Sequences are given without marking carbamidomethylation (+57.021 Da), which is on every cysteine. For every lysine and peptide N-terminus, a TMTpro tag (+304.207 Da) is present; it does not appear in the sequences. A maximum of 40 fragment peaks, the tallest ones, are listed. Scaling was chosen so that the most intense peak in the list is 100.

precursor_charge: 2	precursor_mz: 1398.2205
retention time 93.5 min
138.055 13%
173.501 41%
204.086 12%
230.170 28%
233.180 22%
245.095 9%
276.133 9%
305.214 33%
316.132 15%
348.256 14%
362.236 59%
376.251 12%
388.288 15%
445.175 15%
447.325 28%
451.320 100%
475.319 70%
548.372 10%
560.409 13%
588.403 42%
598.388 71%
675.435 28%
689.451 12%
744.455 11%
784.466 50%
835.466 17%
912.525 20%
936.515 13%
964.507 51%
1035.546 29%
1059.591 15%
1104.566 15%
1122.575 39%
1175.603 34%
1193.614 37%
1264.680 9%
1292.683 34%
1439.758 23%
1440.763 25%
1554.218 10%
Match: GILSCEASAVPM[Oxidation]AEFQWFK
P(correct): 99%
Mods: oxidation on M12; Chemical formula: C115[13C]14H197N25[15N]4O35S2; Monoisotopic mass: 2794.4319 Da; Backbone bonds with an ion: 15 of 18; Source protein: Opioid-binding protein/cell adhesion molecule (Opcml, P32736); Observed mass: 2794.426 Da; Stretches of unproven order: P11-E14
Peak annotations: 451.320 y1, 598.388 y2, 784.466 y3, 912.525 y4, 1059.591 y5, 362.236 b1, 475.319 b2, 588.403 b3, 675.435 b4, 835.466 b5, 964.507 b6, 1035.546 b7, 1122.575 b8, 1193.614 b9, 1292.683 b10, 1439.758 y9-CH4SO, 1104.566 b8-H2O, 1175.603 b9-H2O, 447.325 a2, 560.409 a3, 936.515 a6, 1264.680 a10, 245.095 PM[Oxidation] internal, 276.133 FQ internal, 316.132 PM[Oxidation]A internal, 445.175 PM[Oxidation]AE internal, 305.214 cleaved tag, 1440.763 y9-CH4SO 13C

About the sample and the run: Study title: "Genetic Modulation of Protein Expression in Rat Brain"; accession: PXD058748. Sample: Rattus norvegicus. The sample: material: whole brain. Proteins were subjected to digestion with trypsin. Note that the data were acquired on Orbitrap Fusion with HCD fragmentation.